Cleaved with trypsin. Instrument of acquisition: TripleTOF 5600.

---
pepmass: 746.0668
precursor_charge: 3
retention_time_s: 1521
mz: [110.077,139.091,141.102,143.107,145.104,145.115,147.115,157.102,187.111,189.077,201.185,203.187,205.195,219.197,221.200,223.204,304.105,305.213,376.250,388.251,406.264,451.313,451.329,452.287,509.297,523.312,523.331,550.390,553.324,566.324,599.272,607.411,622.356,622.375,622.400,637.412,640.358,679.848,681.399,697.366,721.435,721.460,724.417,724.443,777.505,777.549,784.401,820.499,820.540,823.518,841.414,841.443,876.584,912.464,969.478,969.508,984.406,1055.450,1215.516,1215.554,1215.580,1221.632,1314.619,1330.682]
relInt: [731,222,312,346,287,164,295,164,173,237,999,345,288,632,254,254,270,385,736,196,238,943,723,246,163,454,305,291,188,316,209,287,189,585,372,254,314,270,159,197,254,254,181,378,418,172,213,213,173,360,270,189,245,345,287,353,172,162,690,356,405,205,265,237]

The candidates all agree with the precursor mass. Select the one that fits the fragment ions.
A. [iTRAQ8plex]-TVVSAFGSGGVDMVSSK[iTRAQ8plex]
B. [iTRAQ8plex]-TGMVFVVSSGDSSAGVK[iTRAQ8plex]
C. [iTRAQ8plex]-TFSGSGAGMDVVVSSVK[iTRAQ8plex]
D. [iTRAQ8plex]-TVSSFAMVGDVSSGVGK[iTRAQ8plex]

(C)

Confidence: 99%
Peak assignments:
- whole tag, 305.213
- b(1), 406.264
- y(1), 451.313
- y(2), 550.390
- b(2), 553.324
- b(3)-H2O, 622.356
- y(3), 637.412
- b(3), 640.358
- b(4), 697.366
- y(4), 724.443
- b(5), 784.401
- y(5), 823.518
- b(6), 841.443
- b(7), 912.464
- b(8), 969.508
- b(10), 1215.554
- b(11), 1314.619